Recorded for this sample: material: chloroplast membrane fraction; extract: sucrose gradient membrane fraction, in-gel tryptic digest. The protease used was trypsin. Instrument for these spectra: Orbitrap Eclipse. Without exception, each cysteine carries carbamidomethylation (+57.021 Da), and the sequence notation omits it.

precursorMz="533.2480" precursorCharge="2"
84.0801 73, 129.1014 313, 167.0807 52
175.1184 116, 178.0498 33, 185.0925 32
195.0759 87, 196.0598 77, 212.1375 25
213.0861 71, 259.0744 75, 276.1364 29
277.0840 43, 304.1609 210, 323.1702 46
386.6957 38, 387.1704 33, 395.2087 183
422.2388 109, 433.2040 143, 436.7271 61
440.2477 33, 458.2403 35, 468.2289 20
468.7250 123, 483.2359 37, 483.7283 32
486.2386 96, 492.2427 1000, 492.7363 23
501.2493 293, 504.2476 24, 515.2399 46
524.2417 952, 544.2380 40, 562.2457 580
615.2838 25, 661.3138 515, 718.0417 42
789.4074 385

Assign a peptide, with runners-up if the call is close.
EM[+15.9949]KVEEER
How sure: 99%

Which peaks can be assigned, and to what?
175.1184  y1
304.1609  y2
433.2040  y3
562.2457  y4
661.3138  y5
789.4074  y6
395.2087  y6^2+
468.7250  y7^2+
277.0840  b2
504.2476  b4
544.2380  y4-H2O
386.6957  y6-NH3^2+
436.7271  y7-CH4SO^2+
213.0861  b2-CH4SO
259.0744  b2-H2O
387.1704  b3-H2O
440.2477  b4-CH4SO
486.2386  b4-H2O
615.2838  b5-H2O
501.2493  parent-CH4SO^2+
524.2417  parent-H2O^2+
276.1364  internal M[+15.9949]K
84.0801  imm(K-NH3)

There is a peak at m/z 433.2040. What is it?
m/z: 433.2040 | Ion: y3 | Description: the last 3 residues (EER), charge 1+

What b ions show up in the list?
b2 and b4.

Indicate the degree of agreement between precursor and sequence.
The error is +0.6 ppm, given a calculated m/z of 533.2477.